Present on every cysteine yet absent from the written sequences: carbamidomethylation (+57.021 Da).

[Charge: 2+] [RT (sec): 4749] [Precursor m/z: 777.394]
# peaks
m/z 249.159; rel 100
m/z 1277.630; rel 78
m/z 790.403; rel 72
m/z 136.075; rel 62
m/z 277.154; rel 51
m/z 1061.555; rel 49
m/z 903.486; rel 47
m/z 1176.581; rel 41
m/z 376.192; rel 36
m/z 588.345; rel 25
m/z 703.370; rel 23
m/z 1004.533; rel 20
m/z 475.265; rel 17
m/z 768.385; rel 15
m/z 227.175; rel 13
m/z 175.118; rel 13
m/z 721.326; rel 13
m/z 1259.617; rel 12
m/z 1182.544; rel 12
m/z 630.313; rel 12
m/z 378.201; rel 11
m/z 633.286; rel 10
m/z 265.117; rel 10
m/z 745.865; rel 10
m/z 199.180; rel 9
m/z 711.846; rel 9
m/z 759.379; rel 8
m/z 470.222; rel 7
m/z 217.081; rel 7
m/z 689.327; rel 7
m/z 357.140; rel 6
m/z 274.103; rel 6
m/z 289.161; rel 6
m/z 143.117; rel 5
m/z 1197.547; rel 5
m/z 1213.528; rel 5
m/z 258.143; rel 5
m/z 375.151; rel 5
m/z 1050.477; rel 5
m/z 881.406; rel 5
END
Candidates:
  LYTDGTLSDLVSNR (99%)
Mods: none | Calculated mass: 1552.7733 Da | Matched intensity: 86% | Taxon: Marchantia polymorpha | Observed mass: 1552.773 Da | Residues whose order the peaks leave open: L1-Y2
Peaks accounted for: y1 (175.118), y2 (289.161), y3 (376.192), y4 (475.265), y5 (588.345), y6 (703.370), y7 (790.403), y8 (903.486), y9 (1004.533), y10 (1061.555), y11 (1176.581), y12 (1277.630), b2 (277.154), b3 (378.201), y12-H2O (1259.617), y12-H2O^2 (630.313), y13-H2O^2 (711.846), b6-H2O (633.286), a2 (249.159), precursor-H2O^2 (768.385), TD internal (217.081), YT internal (265.117), TDG internal (274.103), TDGT internal (375.151), Y immonium (136.075)

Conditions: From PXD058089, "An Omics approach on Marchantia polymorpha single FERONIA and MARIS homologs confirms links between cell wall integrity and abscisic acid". organism=Marchantia polymorpha. Proteolysis: trypsin. Mass spectrometer Q Exactive Plus, fragmentation HCD.